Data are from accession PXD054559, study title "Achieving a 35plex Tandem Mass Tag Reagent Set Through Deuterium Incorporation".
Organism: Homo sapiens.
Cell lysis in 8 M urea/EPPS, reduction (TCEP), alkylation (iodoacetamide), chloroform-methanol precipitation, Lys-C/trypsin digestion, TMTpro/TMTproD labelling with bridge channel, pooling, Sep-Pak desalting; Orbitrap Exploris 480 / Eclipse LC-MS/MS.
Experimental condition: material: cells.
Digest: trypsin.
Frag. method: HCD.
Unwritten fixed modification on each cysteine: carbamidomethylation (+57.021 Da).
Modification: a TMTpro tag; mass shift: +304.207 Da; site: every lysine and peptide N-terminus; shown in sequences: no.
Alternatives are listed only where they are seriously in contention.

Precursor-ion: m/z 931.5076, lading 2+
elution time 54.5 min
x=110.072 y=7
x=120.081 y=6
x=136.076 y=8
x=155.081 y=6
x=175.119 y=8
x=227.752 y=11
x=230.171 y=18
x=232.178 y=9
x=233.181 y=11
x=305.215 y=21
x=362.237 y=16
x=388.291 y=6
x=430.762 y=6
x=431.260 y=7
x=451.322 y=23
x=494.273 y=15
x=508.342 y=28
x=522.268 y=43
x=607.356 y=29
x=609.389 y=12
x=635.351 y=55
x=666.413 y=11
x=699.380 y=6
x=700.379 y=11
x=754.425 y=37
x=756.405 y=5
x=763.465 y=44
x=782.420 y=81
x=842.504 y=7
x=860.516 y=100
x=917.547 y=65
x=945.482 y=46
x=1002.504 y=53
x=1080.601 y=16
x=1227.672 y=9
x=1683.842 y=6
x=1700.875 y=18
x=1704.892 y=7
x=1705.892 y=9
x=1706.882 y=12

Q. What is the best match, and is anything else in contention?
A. GCLFYGPPGTGK (high)

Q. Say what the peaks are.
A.
120.081: imm(F)
136.076: imm(Y)
155.081: int(GP)
305.215: whole tag
362.237: b1
430.762: y6^2
431.260: y6^2 13C
451.322: y1
494.273: a2
508.342: y2
522.268: b2
607.356: a3
609.389: y3
635.351: b3
666.413: y4
754.425: a4
763.465: y5
782.420: b4
842.504: y6-H2O
860.516: y6
917.547: y7
945.482: b5
1002.504: b6
1080.601: y8
1227.672: y9

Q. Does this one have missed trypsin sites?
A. The peptide contains none.